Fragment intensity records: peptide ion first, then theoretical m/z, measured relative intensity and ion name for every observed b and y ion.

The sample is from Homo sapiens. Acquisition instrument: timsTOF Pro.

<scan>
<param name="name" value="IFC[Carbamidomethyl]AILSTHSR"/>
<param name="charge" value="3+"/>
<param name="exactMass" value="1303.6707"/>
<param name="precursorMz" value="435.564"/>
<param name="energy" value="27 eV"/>
<mz>262.151 294.148 350.690 399.210 421.190 492.228 500.258 522.271 522.766 587.290 596.301 605.312 700.374 813.458 884.495 1044.526</mz>
<I>55 34 44 85 33 7 43 54 34 49 33 30 100 87 21 32</I>
<assignment>"y2" "y5²⁺" "y6²⁺" "y3" "b3" "b4" "y4" "b9²⁺" "y9²⁺" "y5" "y10²⁺" "b5" "y6" "y7" "y8" "y9"</assignment>
</scan>

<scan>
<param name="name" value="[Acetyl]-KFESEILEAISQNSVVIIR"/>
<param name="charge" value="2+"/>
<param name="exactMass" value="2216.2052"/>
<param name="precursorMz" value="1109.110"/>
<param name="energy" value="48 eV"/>
<mz>288.203 401.287 447.224 500.355 534.256 686.456 776.383 800.499 889.467 928.557 1015.589 1018.509 1089.546 1128.674 1199.711 1289.662 1328.753 1441.837 1554.921</mz>
<I>78 100 17 80 93 76 46 38 32 36 88 17 70 49 63 33 13 46 50</I>
<assignment>"y2" "y3" "b3" "y4" "b4" "y6" "b6" "y7" "b7" "y8" "y9" "b8" "b9" "y10" "y11" "b11" "y12" "y13" "y14"</assignment>
</scan>

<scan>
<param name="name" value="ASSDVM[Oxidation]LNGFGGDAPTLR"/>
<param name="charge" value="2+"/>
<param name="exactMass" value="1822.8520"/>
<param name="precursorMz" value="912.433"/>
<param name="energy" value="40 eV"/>
<mz>361.135 460.204 486.303 557.341 607.239 672.367 720.323 729.389 786.410 834.366 891.388 933.479 990.500 1104.543 1338.563 1364.663</mz>
<I>52 45 52 54 34 41 70 53 100 43 54 48 50 9 10 7</I>
<assignment>"b4" "b5" "y4" "y5" "b6" "y6" "b7" "y7" "y8" "b8" "b9" "y9" "y10" "y11" "b14" "y13"</assignment>
</scan>

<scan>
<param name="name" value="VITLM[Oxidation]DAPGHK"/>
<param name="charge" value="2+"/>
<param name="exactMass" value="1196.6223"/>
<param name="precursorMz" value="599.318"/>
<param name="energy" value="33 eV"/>
<mz>341.193 438.246 509.283 624.310 771.345 884.429 914.465 985.477 1051.524</mz>
<I>63 82 51 49 100 63 69 53 29</I>
<assignment>"y3" "y4" "y5" "y6" "y7" "y8" "b9" "y9" "b10"</assignment>
</scan>

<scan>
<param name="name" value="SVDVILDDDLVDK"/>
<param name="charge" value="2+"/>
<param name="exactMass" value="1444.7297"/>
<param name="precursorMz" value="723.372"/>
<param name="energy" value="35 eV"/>
<mz>262.140 302.135 361.208 401.203 474.292 514.287 589.319 627.371 704.346 742.398 819.373 857.425 932.457 972.452 1045.541 1144.610 1259.637</mz>
<I>47 43 48 61 30 34 33 9 35 41 72 30 100 21 43 44 38</I>
<assignment>"y2" "b3" "y3" "b4" "y4" "b5" "y5" "b6" "y6" "b7" "y7" "b8" "y8" "b9" "y9" "y10" "y11"</assignment>
</scan>

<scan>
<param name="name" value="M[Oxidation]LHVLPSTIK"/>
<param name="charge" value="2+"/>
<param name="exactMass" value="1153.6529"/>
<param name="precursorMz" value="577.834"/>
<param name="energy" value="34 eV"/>
<mz>260.197 261.127 361.245 398.186 448.277 497.254 545.329 610.338 658.413 757.482 894.541 895.471 1007.625</mz>
<I>42 37 29 47 31 34 47 100 44 47 20 31 17</I>
<assignment>"y2" "b2" "y3" "b3" "y4" "b4" "y5" "b5" "y6" "y7" "y8" "b8" "y9"</assignment>
</scan>

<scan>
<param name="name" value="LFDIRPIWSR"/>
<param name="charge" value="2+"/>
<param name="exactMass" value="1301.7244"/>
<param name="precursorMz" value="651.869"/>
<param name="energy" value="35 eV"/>
<mz>261.160 376.187 448.230 489.271 561.314 645.372 658.367 742.425 855.509 1042.579 1128.620</mz>
<I>28 56 15 12 32 39 100 23 27 7 14</I>
<assignment>"b2" "b3" "y3" "b4" "y4" "b5" "y5" "b6" "b7" "y8" "b9"</assignment>
</scan>